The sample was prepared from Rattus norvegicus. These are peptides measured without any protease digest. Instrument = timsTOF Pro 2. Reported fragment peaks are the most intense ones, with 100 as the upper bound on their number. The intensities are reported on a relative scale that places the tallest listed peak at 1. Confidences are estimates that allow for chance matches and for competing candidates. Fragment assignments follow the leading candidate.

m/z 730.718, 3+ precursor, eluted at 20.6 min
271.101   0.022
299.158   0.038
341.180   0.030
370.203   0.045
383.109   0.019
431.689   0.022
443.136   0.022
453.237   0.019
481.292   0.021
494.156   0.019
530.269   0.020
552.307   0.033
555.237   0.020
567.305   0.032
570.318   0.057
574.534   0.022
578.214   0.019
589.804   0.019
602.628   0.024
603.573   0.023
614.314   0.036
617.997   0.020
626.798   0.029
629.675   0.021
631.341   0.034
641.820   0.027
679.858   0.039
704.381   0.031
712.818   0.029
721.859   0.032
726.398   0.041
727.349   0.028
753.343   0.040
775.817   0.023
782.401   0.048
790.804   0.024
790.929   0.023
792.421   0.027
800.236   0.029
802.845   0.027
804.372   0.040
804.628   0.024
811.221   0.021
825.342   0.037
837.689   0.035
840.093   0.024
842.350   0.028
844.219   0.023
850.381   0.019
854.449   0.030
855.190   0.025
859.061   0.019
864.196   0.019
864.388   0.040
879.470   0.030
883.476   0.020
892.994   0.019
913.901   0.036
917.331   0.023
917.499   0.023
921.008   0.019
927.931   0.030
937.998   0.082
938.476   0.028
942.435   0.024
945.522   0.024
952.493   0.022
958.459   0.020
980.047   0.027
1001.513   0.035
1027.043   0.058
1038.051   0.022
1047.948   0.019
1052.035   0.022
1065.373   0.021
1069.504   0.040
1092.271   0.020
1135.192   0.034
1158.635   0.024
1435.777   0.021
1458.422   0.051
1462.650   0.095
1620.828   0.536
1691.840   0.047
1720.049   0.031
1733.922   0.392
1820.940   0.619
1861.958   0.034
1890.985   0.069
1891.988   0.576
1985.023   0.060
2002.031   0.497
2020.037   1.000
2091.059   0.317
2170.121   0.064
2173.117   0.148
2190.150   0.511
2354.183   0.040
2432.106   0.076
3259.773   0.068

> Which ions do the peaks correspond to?
271.101 is y2 +HD | 726.398 is y6 | 1158.635 is y9 +FER | 782.401 is y12^2+ +EYL | 1620.828 is y13 +G | 1733.922 is y14 +L | 1820.940 is y15 +S | 1891.988 is y16 +A | 2020.037 is y17 +Q | 2091.059 is y18 +A | 370.203 is b4 | 570.318 is b6 +SL | 937.998 is y16-NH3^2+ | 2002.031 is y17-H2O | 1001.513 is y17-H2O^2+ | 552.307 is b6-H2O | 2190.150 is parent

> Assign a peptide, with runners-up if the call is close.
VAQASLGEYLFERLTLKHD, near certain, 99%

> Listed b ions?
b4 and b6.